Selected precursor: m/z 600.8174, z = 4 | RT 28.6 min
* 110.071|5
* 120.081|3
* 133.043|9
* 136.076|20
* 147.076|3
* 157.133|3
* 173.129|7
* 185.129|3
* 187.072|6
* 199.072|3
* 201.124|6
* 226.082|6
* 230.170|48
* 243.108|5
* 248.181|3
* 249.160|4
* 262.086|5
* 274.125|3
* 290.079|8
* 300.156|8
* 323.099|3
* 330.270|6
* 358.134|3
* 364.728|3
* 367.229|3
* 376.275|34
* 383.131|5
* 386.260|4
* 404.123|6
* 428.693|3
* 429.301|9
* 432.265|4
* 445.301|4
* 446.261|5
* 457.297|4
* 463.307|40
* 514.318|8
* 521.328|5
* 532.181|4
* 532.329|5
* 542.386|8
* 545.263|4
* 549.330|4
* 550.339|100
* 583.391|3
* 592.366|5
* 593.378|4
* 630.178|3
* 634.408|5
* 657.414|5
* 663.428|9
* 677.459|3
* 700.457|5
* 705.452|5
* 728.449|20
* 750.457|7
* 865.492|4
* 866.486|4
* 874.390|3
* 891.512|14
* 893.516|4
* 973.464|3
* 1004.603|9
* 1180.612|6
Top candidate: ADLAK[+229.1629]YIC[+57.0215]ENQDSISSK[+229.1629] (99%)
Error: -0.1 ppm; Matched intensity: 79%; Source protein: Albumin (ALB, P02768); Position in protein: 282-298; Organism: Homo sapiens; Observed mass: 2399.240 Da; Order taken from the database: A1-D2, A4-K5, C8-Q11
Fragment annotation: 550.339 [y3], 230.170 [whole tag], 463.307 [y2], 376.275 [y1], 136.076 [imm Y], 728.449 [b5], 891.512 [b6], 663.428 [y4], 429.301 [int. AK[+229.1629]], 133.043 [imm C(cam)], 1004.603 [b7], 300.156 [b3], 542.386 [int. LAK[+229.1629]], 290.079 [int. C[+57.0215]E], 750.457 [y5], 173.129 [int. SI-CO], 404.123 [int. C[+57.0215]EN], 201.124 [int. SI], 187.072 [b2], 243.108 [int. NQ], 705.452 [int. LAK[+229.1629]Y], 592.366 [int. AK[+229.1629]Y], 446.261 [b6++], 532.329 [y3-H2O], 262.086 [int. C[+57.0215]E-CO], 657.414 [int. DLAK[+229.1629]], 700.457 [a5], 521.328 [int. K[+229.1629]Y], 445.301 [y2-H2O], 865.492 [y6], 532.181 [int. C[+57.0215]ENQ], 364.728 [b5++], 157.133 [int. LA-CO], 358.134 [int. NQD], 274.125 [int. IC[+57.0215]], 185.129 [int. LA]

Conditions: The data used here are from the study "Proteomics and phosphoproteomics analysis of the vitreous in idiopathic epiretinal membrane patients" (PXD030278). The sample was prepared from Homo sapiens. Conditions of this sample: material: vitreous humor. Protein digestion was performed with trypsin. Tandem mass spectra were obtained on Orbitrap Exploris 480 by means of HCD fragmentation.